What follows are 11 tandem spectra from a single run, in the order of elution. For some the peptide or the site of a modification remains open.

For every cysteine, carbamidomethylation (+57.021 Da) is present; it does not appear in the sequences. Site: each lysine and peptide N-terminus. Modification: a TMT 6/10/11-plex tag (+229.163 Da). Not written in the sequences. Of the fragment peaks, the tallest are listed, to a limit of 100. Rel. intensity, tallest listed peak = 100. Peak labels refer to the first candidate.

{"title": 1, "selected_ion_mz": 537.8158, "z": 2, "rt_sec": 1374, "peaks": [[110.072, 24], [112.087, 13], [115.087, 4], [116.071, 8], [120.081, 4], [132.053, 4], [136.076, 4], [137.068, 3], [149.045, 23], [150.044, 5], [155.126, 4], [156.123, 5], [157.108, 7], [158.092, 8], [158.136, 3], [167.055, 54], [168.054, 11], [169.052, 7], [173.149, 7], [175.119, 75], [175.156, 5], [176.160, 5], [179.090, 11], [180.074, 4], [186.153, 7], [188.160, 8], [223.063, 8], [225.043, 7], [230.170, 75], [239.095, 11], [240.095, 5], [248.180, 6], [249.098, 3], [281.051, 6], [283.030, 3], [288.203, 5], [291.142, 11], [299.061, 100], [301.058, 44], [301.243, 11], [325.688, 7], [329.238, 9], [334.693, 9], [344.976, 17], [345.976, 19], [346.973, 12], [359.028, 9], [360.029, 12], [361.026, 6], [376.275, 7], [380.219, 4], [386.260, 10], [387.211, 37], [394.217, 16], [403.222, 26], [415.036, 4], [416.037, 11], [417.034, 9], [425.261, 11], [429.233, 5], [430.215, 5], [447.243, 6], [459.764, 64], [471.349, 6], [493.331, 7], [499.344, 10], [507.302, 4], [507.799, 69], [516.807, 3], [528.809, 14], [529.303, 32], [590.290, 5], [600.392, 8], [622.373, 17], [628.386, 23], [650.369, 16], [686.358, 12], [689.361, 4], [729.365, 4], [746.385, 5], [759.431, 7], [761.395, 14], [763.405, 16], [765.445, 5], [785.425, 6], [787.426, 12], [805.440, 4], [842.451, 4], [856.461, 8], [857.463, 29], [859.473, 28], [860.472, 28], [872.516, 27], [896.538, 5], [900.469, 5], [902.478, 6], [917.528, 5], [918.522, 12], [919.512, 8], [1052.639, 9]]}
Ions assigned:
175.119: y1
288.203: y2
425.261: y3
746.385: y6
329.238: b1
386.260: b2
499.344: b3
650.369: b4
787.426: b5
394.217: b5 2+
157.108: y1-H2O
158.092: y1-NH3
729.365: y6-NH3
301.243: a1
471.349: a3
622.373: a4
759.431: a5
528.809: precursor-H2O 2+
529.303: precursor-NH3 2+
110.072: imm. H
112.087: imm. R-NH3
230.170: intact tag
ID: VGLEHLR + a sodium ion in place of a proton (+21.982 Da) (site open) (fairly high)
From protein: Collagen alpha-3(VI) chain (COL6A3, P12111) | Organism: Homo sapiens

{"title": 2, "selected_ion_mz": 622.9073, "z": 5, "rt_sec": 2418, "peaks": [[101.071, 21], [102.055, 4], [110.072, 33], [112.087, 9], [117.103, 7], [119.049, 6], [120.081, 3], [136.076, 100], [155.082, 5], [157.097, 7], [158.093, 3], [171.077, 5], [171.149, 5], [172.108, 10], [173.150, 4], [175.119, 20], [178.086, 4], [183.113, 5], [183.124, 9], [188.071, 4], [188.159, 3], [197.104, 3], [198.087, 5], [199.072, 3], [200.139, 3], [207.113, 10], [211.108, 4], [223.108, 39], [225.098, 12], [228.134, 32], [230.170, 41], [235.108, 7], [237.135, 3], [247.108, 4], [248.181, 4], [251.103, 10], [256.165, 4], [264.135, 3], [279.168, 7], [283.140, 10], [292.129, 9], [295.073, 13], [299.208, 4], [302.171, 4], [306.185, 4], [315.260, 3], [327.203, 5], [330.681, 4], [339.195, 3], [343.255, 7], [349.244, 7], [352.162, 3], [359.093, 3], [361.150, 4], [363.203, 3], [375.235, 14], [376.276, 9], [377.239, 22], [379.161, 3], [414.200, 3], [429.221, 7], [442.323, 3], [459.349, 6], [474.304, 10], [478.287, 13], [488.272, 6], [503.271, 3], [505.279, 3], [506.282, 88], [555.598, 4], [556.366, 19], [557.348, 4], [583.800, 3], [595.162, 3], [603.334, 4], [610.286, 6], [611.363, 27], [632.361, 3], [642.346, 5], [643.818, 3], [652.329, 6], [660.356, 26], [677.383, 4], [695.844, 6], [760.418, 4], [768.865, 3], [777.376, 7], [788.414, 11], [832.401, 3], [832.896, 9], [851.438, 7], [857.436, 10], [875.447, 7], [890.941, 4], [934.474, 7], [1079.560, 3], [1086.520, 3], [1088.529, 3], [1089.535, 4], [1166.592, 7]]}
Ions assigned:
175.119: y1
375.235: y3
474.304: y4
611.363: y5
306.185: y5 2+
377.239: b1
506.282: b2
603.334: b3
660.356: b4
788.414: b5
875.447: b6
158.093: y1-NH3
851.438: y7-NH3
1079.560: y9-CH4SO
1166.592: y10-CH4SO
488.272: b2-H2O
642.346: b4-H2O
857.436: b6-H2O
349.244: a1
478.287: a2
632.361: a4
760.418: a5
155.082: PG internal
157.097: GV internal
197.104: SH-CO internal
200.139: VQ-CO internal
207.113: YA-CO internal
223.108: SY-CO internal
225.098: SH internal
228.134: VQ internal
235.108: YA internal
237.135: HV internal
251.103: SY internal
256.165: GVV internal
264.135: QY-CO internal
283.140: PGQ internal
292.129: QY internal
327.203: VVQ internal
361.150: QSY-H2O internal
379.161: QSY internal
101.071: imm. Q
102.055: imm. E
110.072: imm. H
112.087: imm. R-NH3
120.081: imm. F
136.076: imm. Y
230.170: intact tag
ID: FEPGQSYAGVVQYSHSQM[Oxidation]QEHVSLR picked at isotope +1 (fairly high)
Mods: oxidation on M18 | From protein: Collagen alpha-1(VI) chain (COL6A1, P12109) | Organism: Homo sapiens

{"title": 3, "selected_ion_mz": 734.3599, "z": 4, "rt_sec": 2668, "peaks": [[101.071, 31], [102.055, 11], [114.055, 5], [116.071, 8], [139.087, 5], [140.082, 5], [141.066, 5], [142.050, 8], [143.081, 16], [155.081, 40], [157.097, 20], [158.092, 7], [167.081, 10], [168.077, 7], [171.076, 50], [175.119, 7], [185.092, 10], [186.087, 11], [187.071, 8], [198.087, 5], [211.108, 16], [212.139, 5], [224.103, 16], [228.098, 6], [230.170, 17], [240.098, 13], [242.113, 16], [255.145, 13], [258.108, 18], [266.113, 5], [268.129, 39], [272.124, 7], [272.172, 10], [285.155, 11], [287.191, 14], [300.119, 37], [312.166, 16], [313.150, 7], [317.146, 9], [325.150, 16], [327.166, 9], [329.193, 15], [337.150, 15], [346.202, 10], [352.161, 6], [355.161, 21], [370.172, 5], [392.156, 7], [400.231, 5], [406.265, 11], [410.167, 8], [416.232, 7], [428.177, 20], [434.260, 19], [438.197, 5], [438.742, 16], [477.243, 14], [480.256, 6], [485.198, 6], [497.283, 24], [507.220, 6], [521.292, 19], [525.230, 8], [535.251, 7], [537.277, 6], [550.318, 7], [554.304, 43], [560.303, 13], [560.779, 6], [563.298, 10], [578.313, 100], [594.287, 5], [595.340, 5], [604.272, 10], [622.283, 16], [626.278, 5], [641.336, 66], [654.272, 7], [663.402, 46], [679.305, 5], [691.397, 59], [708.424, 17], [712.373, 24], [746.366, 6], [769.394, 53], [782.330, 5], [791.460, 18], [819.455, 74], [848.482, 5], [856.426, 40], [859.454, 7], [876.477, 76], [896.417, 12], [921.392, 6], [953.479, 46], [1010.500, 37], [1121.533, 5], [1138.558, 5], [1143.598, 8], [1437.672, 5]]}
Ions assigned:
175.119: y1
272.172: y2
329.193: y3
400.231: y4
497.283: y5
554.304: y6
641.336: y7
712.373: y8
769.394: y9
856.426: y10
953.479: y11
477.243: y11 2+
1010.500: y12
1138.558: y13
1437.672: y16
896.417: y20 2+
287.191: b1
434.260: b2
521.292: b3
578.313: b4
691.397: b5
819.455: b6
876.477: b7
1143.598: b10
158.092: y1-NH3
255.145: y2-NH3
312.166: y3-NH3
480.256: y5-NH3
537.277: y6-NH3
1121.533: y13-NH3
560.779: y13-H2O 2+
560.303: b4-H2O
859.454: b7-NH3
406.265: a2
550.318: a4
663.402: a5
791.460: a6
848.482: a7
143.081: P[Oxidation]G-CO internal
155.081: GP internal
157.097: PS-CO internal
167.081: PS-H2O internal
171.076: P[Oxidation]G internal
185.092: PS internal
186.087: QG internal
187.071: GE internal
211.108: PP[Oxidation] internal
224.103: GPS-H2O internal
240.098: EQ-H2O internal
242.113: GPS internal
258.108: EQ internal
268.129: GPP[Oxidation] internal
300.119: P[Oxidation]GE internal
313.150: PSGA internal
325.150: GPP[Oxidation]G internal
355.161: PP[Oxidation]GS internal
370.172: QGPS internal
428.177: P[Oxidation]GEQ internal
438.197: P[Oxidation]GPP[Oxidation]G internal
485.198: P[Oxidation]GEQG internal
525.230: P[Oxidation]GPP[Oxidation]GS internal
535.251: PP[Oxidation]GPP[Oxidation]G internal
101.071: imm. Q
102.055: imm. E
230.170: intact tag
ID: GFSGLQGPP[Oxidation]GPP[Oxidation]GSP[Oxidation]GEQGPSGASGPAGPR (medium)

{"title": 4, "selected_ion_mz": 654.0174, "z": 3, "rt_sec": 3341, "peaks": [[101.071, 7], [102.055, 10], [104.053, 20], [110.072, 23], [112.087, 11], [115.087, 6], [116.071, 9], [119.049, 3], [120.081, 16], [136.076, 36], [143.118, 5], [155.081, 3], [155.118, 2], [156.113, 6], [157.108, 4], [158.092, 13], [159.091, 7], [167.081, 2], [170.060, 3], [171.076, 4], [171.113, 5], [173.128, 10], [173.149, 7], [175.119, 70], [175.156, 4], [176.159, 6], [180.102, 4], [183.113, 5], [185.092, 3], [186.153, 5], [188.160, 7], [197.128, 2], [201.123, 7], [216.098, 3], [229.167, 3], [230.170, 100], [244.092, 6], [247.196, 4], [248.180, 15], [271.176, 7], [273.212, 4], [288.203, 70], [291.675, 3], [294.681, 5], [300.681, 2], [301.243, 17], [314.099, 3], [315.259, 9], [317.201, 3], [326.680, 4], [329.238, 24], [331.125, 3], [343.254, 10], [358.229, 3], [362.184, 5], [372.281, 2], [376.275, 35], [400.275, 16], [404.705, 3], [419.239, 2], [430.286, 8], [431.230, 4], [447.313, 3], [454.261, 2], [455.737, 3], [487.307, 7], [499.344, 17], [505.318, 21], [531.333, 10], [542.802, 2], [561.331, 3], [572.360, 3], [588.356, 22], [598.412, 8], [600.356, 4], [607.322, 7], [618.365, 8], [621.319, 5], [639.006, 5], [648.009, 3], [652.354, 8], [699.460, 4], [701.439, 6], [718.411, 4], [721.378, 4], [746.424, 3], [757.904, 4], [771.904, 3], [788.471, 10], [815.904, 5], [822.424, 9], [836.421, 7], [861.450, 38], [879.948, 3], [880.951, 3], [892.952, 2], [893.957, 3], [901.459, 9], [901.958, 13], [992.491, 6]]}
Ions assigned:
376.275: y1
505.318: y2
652.354: y3
326.680: y3 2+
329.238: b1
430.286: b2
531.333: b3
618.365: b4
746.424: b5
861.450: b6
992.491: b7
487.307: y2-H2O
588.356: y3-CH4SO
294.681: y3-CH4SO 2+
701.439: y4-CH4SO
788.471: y5-CH4SO
600.356: b4-H2O
301.243: a1
331.125: SQD internal
101.071: imm. Q
102.055: imm. E
104.053: imm. M
230.170: intact tag
ID: VTTSQDMLSIM[Oxidation]EK picked at isotope +3 (fairly high)
Mods: oxidation on M11 | From protein: Plasma protease C1 inhibitor (SERPING1, P05155) | Organism: Homo sapiens

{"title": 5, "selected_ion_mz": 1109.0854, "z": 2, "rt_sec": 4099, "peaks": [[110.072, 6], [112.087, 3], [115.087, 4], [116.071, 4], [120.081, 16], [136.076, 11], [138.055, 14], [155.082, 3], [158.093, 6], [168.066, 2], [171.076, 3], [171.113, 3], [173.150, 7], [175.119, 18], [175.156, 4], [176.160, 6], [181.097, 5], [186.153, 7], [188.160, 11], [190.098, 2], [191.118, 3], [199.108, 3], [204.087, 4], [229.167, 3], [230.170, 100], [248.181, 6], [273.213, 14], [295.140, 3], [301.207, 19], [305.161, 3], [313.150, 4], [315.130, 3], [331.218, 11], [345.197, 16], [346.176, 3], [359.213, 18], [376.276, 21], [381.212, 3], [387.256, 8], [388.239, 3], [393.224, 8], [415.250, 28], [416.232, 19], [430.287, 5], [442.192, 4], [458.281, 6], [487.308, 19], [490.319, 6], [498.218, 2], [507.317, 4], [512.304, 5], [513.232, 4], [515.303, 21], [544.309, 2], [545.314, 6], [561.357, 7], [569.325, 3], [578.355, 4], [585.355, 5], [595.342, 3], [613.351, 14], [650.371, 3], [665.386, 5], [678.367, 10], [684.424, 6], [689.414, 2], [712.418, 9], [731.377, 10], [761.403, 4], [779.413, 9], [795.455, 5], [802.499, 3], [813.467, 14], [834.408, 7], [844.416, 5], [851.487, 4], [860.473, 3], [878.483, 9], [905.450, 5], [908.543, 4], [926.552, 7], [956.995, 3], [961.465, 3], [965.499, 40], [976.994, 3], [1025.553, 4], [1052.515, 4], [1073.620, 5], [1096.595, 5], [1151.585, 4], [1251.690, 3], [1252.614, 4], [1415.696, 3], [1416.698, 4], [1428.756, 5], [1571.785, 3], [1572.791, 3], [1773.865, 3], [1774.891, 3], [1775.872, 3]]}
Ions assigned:
376.276: y1
507.317: y2
578.355: y3
665.386: y4
851.487: y6
345.197: b1
458.281: b2
545.314: b3
731.377: b5
961.465: b7
430.287: a2
136.076: imm. Y
230.170: intact tag
ID: DLSADTEYQISVSAMK picked at isotope +1 (fairly high)
Mods: only the fixed ones | From protein: Collagen alpha-1(XII) chain (COL12A1, Q99715) | Organism: Homo sapiens

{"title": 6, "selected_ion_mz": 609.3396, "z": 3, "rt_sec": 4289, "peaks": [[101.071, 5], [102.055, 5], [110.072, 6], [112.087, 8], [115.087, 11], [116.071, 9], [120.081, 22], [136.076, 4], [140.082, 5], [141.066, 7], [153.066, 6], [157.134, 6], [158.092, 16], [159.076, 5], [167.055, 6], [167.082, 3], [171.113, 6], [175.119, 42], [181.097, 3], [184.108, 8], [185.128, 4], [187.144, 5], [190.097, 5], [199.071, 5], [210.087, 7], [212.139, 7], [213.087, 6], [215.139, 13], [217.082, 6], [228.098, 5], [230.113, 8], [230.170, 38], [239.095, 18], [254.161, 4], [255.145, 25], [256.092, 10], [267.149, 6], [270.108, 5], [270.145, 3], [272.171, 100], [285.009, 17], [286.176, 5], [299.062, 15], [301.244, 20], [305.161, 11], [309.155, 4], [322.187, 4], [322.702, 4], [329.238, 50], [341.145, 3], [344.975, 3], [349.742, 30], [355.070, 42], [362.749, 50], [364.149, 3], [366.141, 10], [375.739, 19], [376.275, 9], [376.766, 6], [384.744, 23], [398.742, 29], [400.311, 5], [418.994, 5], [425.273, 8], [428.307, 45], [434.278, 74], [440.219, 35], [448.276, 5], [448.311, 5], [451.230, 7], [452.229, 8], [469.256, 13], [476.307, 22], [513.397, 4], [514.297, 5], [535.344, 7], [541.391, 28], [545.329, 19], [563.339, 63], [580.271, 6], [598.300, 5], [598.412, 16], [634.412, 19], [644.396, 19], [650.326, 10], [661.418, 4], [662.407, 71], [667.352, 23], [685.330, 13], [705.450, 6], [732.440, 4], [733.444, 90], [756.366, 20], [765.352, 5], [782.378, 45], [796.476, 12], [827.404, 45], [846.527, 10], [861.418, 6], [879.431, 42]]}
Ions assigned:
175.119: y1
272.171: y2
514.297: y4
667.352: y5
782.378: y6
879.431: y7
440.219: y7 2+
329.238: b1
476.307: b2
563.339: b3
662.407: b4
733.444: b5
846.527: b6
158.092: y1-NH3
254.161: y2-H2O
255.145: y2-NH3
650.326: y5-NH3
765.352: y6-NH3
861.418: y7-H2O
545.329: b3-H2O
644.396: b4-H2O
301.244: a1
448.311: a2
535.344: a3
634.412: a4
705.450: a5
157.134: AI-CO internal
171.113: VA internal
185.128: AI internal
187.144: IT-CO internal
213.087: PD internal
215.139: IT internal
286.176: AIT internal
366.141: PDH[Oxidation] internal
102.055: imm. E
110.072: imm. H
112.087: imm. R-NH3
120.081: imm. F
230.170: intact tag
ID: VFSVAITPDH[Oxidation]LEPR (medium)

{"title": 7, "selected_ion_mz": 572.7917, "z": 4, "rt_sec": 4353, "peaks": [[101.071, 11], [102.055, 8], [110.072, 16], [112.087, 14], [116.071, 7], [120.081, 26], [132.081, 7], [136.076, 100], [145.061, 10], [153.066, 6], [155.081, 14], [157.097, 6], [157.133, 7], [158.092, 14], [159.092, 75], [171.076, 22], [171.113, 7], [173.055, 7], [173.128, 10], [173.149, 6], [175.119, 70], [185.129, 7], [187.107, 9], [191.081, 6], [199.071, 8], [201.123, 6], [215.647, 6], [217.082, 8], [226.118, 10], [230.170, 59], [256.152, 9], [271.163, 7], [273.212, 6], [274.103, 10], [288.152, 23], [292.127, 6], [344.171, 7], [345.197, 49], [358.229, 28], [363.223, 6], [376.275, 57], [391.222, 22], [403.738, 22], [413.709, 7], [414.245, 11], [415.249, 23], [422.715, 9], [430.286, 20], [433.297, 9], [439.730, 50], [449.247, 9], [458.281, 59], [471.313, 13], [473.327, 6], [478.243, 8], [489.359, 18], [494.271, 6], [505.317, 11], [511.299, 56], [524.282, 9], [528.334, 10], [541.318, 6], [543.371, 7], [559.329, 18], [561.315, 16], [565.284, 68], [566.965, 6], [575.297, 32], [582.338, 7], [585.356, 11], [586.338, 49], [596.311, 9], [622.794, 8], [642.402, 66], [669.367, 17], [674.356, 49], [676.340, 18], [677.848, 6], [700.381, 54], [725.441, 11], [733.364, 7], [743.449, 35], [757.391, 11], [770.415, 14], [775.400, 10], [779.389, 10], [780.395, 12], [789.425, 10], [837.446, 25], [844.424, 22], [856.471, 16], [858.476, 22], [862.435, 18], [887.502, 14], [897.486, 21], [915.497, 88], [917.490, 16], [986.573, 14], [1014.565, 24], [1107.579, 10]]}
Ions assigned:
175.119: y1
478.243: y4
575.297: y5
288.152: y5 2+
733.364: y7
345.197: b1
458.281: b2
559.329: b3
674.356: b4
775.400: b5
862.435: b6
158.092: y1-NH3
414.245: y4-CH4SO
511.299: y5-CH4SO
256.152: y5-CH4SO 2+
582.338: y6-CH4SO
669.367: y7-CH4SO
770.415: y8-CH4SO
541.318: b3-H2O
757.391: b5-H2O
844.424: b6-H2O
430.286: a2
226.118: APG internal
292.127: GAY internal
112.087: imm. R-NH3
136.076: imm. Y
159.092: imm. W
230.170: intact tag
ID: DITDTSIGAYWTSAPGM[Oxidation]VR picked at isotope +2 (low) or DITDTSIGAYWTSAP[Oxidation]GMVR picked at isotope +2 (low)
From protein: Collagen alpha-1(XII) chain (COL12A1, Q99715) | Organism: Homo sapiens

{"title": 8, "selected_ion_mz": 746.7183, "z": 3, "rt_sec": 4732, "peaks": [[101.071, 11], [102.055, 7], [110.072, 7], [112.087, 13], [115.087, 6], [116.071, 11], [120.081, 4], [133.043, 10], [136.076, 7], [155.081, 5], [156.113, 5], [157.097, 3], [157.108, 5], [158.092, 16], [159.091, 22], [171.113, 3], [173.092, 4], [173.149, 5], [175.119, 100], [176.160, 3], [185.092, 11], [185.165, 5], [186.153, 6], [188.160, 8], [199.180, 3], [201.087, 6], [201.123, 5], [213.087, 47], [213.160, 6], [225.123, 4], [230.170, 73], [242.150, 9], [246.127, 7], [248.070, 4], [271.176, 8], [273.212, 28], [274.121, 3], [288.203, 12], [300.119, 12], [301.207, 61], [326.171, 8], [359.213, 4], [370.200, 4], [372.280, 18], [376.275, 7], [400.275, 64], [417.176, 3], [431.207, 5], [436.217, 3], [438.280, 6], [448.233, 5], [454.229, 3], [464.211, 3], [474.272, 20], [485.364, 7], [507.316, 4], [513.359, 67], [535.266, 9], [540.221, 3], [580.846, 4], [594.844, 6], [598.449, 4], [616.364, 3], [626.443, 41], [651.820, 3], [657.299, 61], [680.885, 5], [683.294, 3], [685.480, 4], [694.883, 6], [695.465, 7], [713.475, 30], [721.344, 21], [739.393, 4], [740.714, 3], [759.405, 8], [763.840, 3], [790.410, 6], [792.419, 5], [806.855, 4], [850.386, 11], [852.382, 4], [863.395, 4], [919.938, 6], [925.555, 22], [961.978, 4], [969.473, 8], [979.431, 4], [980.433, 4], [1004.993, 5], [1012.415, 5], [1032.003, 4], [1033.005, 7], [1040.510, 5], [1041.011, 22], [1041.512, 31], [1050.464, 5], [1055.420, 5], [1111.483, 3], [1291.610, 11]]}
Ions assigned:
175.119: y1
288.203: y2
448.233: y3
535.266: y4
721.344: y5
850.386: y6
979.431: y7
1050.464: y8
1291.610: y10
806.855: y13 2+
863.395: y14 2+
919.938: y15 2+
969.473: y16 2+
301.207: b1
400.275: b2
513.359: b3
626.443: b4
713.475: b5
157.108: y1-H2O
158.092: y1-NH3
271.176: y2-NH3
431.207: y3-NH3
695.465: b5-H2O
273.212: a1
372.280: a2
485.364: a3
598.449: a4
685.480: a5
740.714: precursor-H2O 3+
157.097: SP-CO internal
173.092: AE-CO internal
185.092: SP internal
185.165: VL-CO internal
201.087: AE internal
201.123: LS internal
213.160: VL internal
242.150: LQ internal
248.070: SC internal
274.121: WS internal
101.071: imm. Q
102.055: imm. E
112.087: imm. R-NH3
133.043: imm. C(cam)
159.091: imm. W
230.170: intact tag
980.433: y7 iso1
ID: AVLLSPDLQAEEWSCLR with a sodium ion in place of a proton (+21.982 Da) (unlocalised) (fairly high)
From protein: MAM domain-containing protein 2 (MAMDC2, Q7Z304) | Organism: Homo sapiens

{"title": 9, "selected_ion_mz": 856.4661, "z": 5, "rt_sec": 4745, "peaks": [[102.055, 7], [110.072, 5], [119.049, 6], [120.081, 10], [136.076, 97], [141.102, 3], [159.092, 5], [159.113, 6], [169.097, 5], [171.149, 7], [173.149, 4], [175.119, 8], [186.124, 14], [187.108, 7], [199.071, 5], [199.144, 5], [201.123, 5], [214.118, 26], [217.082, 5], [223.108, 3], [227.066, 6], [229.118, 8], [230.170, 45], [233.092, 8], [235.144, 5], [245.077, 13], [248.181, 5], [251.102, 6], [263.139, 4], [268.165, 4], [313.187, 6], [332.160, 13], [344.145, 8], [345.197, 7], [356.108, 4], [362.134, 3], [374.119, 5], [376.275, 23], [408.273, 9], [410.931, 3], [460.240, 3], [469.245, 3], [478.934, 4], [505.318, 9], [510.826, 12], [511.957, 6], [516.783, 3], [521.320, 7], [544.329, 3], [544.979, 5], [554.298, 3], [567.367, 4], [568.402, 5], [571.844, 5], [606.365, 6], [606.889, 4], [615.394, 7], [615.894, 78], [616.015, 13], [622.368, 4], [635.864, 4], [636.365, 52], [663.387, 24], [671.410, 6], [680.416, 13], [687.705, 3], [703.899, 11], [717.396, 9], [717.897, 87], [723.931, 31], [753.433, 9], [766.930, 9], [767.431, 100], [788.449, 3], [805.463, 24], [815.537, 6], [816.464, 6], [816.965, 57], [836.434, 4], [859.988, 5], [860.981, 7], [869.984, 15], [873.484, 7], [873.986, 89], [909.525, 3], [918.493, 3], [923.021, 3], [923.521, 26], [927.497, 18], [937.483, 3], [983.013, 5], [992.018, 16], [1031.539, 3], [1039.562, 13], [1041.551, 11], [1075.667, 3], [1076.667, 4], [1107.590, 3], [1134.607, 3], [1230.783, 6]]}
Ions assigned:
376.275: y1
505.318: y2
606.365: y3
663.387: y4
510.826: y5 2+
567.367: y6 2+
1230.783: y7
615.894: y7 2+
410.931: y7 3+
680.416: y8 2+
723.931: y9 2+
805.463: y10 2+
869.984: y11 2+
927.497: y12 2+
992.018: y13 2+
1041.551: y14 2+
1134.607: y16 2+
345.197: b1
815.537: b3
408.273: b3 2+
521.320: b5 2+
571.844: b6 2+
636.365: b7 2+
717.897: b8 2+
767.431: b9 2+
816.965: b10 2+
873.986: b11 2+
923.521: b12 2+
606.889: y7-H2O 2+
671.410: y8-H2O 2+
860.981: y11-H2O 2+
918.493: y12-H2O 2+
983.013: y13-H2O 2+
1039.562: b14-H2O 2+
159.113: SV-CO internal
169.097: SV-H2O internal
171.149: VV-CO internal
186.124: VN-CO internal
187.108: SV internal
199.071: SE-H2O internal
199.144: VV internal
201.123: VE-CO internal
214.118: VN internal
217.082: SE internal
223.108: YS-CO internal
227.066: ED-H2O internal
229.118: VE internal
233.092: YS-H2O internal
235.144: YV-CO internal
245.077: ED internal
251.102: YS internal
263.139: YV internal
313.187: VVN internal
344.145: VED internal
356.108: EDE-H2O internal
374.119: EDE internal
568.402: LKP internal
102.055: imm. E
136.076: imm. Y
230.170: intact tag
ID: DLKPETEYVVNVYSVVEDEYSEPLKGTEK picked at isotope +2 (high)
Mods: only the fixed ones | From protein: Collagen alpha-1(XII) chain (COL12A1, Q99715) | Organism: Homo sapiens

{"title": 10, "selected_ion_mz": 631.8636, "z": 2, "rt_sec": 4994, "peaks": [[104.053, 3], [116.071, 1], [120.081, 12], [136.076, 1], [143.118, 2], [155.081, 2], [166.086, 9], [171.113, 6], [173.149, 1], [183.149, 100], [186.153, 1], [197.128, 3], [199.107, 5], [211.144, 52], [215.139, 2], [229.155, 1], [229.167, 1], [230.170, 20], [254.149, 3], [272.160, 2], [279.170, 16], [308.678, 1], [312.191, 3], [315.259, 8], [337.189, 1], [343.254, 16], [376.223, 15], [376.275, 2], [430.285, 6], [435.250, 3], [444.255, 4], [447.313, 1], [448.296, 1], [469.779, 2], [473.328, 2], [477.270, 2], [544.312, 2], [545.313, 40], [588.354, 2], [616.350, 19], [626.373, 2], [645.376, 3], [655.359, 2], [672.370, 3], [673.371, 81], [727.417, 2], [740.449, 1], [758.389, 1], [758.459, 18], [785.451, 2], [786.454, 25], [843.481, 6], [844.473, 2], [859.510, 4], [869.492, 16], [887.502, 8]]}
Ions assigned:
166.086: y1
279.170: y2
376.223: y3
477.270: y4
343.254: b1
430.285: b2
545.313: b3
616.350: b4
673.371: b5
786.454: b6
887.502: b7
655.359: b5-H2O
869.492: b7-H2O
315.259: a1
588.354: a4
645.376: a5
758.459: a6
859.510: a7
143.118: GI-CO internal
171.113: GI internal
183.149: PL-CO internal
197.128: IT-H2O internal
199.107: TP internal
211.144: PL internal
215.139: IT internal
254.149: GIT-H2O internal
272.160: GIT internal
312.191: ITP internal
120.081: imm. F
230.170: intact tag
ID: LSDAGITPLF (high)
Mods: only the fixed ones | From protein: Collagen alpha-3(VI) chain (COL6A3, P12111) | Organism: Homo sapiens

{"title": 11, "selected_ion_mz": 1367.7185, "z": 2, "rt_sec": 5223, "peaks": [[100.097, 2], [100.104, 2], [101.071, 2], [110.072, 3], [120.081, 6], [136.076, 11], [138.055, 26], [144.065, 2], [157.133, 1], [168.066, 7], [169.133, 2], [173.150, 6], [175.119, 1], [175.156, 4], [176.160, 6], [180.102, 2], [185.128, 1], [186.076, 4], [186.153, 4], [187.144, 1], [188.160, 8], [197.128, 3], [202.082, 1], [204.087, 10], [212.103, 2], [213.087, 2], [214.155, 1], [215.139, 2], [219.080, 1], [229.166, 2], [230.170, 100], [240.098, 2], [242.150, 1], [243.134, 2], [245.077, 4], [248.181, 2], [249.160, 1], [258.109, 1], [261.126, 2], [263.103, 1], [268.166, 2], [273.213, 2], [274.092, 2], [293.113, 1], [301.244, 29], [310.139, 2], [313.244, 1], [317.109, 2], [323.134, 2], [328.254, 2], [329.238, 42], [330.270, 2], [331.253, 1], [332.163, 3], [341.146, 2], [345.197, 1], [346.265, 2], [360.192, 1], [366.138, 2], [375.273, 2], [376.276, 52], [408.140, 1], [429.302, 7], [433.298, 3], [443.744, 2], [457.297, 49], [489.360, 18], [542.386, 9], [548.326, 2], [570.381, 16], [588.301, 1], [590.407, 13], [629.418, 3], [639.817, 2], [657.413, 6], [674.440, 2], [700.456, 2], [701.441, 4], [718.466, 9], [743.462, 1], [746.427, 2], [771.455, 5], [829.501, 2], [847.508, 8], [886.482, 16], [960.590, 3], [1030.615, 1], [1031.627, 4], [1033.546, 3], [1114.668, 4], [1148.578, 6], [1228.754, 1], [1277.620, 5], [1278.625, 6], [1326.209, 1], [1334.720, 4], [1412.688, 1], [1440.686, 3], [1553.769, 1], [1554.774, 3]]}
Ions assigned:
376.276: y1
489.360: y2
590.407: y3
718.466: y4
847.508: y5
960.590: y6
1031.627: y7
329.238: b1
457.297: b2
570.381: b3
657.413: b4
771.455: b5
886.482: b6
1033.546: b7
1148.578: b8
1277.620: b9
1440.686: b10
1553.769: b11
700.456: y4-H2O
701.441: y4-NH3
829.501: y5-H2O
1114.668: y8-CH4SO
301.244: a1
429.302: a2
542.386: a3
629.418: a4
743.462: a5
1412.688: a10
157.133: AI-CO internal
185.128: AI internal
187.144: TI-CO internal
197.128: TI-H2O internal
202.082: SN internal
214.155: QL-CO internal
215.139: TI internal
219.080: M[Oxidation]A internal
240.098: EQ-H2O internal
242.150: QL internal
243.134: IE internal
245.077: DE internal
258.109: EQ internal
261.126: IM[Oxidation] internal
263.103: DF internal
293.113: EY internal
317.109: SND internal
332.163: IM[Oxidation]A internal
408.140: DEY internal
101.071: imm. Q
120.081: imm. F
136.076: imm. Y
230.170: intact tag
1278.625: b9 iso1
1554.774: b11 iso1
ID: VQLSNDFDEYIM[Oxidation]AIEQTIK picked at isotope +3 (high)
Mods: oxidation on M12 | From protein: Complement C3 (C3, P01024) | Organism: Homo sapiens

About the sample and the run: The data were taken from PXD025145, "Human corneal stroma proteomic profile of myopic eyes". The sample originates from Homo sapiens. Cross-sectional case-control study comparing the corneal stroma proteome of eyes with low versus high myopia, using lenticules removed during small incision lenticule extraction surgery. Nine eyes per group were pooled into three mixtures per group, labelled with TMT and analysed together in one multiplex split into fractions; key proteins were validated by PRM. Sample details: run type: fraction series; material: corneal stroma tissue (surgical lenticule); clinical group: myopia; tmt channels: low myopia (3 pools) and high myopia (3 pools); fraction: fraction 8. The protease here was trypsin. Note that the data were acquired on Q Exactive with HCD fragmentation.